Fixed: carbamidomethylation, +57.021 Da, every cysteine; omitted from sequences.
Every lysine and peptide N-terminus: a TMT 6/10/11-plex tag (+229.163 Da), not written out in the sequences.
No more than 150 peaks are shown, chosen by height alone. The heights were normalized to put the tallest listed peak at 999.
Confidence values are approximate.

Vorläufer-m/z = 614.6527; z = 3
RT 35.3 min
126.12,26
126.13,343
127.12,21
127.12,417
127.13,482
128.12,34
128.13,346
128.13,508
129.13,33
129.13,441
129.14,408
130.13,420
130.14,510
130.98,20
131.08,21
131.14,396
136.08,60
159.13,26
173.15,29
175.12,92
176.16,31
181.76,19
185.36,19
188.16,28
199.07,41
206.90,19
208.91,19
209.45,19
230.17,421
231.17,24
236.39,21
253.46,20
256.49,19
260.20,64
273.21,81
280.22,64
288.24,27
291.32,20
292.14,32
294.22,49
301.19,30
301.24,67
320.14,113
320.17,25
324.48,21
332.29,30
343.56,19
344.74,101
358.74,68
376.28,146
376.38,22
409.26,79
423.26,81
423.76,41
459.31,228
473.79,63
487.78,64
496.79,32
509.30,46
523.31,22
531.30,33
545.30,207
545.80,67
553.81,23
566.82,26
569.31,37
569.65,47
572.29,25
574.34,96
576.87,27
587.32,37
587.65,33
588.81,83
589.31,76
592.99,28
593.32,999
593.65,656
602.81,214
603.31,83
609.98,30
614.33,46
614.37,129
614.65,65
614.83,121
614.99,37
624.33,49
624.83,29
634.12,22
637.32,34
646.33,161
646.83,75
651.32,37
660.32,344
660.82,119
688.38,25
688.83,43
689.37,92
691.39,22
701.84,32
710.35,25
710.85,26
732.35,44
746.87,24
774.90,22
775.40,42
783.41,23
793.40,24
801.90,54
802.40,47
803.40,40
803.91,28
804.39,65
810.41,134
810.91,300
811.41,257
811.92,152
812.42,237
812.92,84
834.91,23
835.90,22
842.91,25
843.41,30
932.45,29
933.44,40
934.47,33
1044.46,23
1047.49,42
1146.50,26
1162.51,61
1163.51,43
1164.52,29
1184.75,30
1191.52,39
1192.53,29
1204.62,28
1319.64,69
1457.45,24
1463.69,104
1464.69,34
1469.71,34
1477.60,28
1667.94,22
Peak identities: 126.12 reporter ion, 126.13 reporter ion, 127.12 reporter ion, 127.12 reporter ion, 127.13 reporter ion, 128.12 reporter ion, 128.13 reporter ion, 128.13 reporter ion, 129.13 reporter ion, 129.13 reporter ion, 129.14 reporter ion, 130.13 reporter ion, 130.14 reporter ion, 131.14 reporter ion, 230.17 whole tag, 231.17 whole tag 13C, 294.22 b1^2, 358.74 b2^2, 376.28 y1, 423.26 b3^2, 423.76 b3^2 13C, 459.31 y2-64, 487.78 b4^2, 523.31 y2, 545.30 b5^2, 545.80 b5^2 13C, 574.34 y3-64, 593.32 precursor-64^3, 593.65 precursor-64^3 13C, 602.81 b6^2, 603.31 b6^2 13C, 614.65 precursor^3, 614.99 precursor^3 13C, 651.32 b7-18^2, 660.32 b7^2, 660.82 b7^2 13C, 689.37 y4-64, 804.39 y5-64, 933.44 y6-64, 1191.52 y8-64, 1192.53 y8-64 13C, 1204.62 b6, 1319.64 b7
Peptide matches:
1) KEEEDDDM[+15.9949]K - very strong, 99%
Modified residues: oxidation on M8; Elemental formula: C68[13C]12H131N14[15N]3O29S; Precursor error: +1.6 ppm; Bond coverage: 8 of 8; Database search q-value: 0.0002; From protein: Charged multivesicular body protein 4b (Chmp4b, Q9D8B3); Protein's organism: Mus musculus; Observed mass: 1840.936 Da

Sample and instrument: Source species: Mus musculus. Triton X-100 insoluble spinal cord fraction, EasyPep trypsin/Lys-C digestion, TMT labelling, pooled, high-pH reversed-phase fractionation into 8 fractions, 135 min nanoLC gradient, Orbitrap Fusion Lumos, MS2 at 50k resolution. Conditions of this sample: material: spinal cord, Triton X-100 insoluble fraction; extract: 0.5% Triton X-100 insoluble fraction. Protease used: trypsin. MS/MS acquired on Orbitrap Fusion Lumos.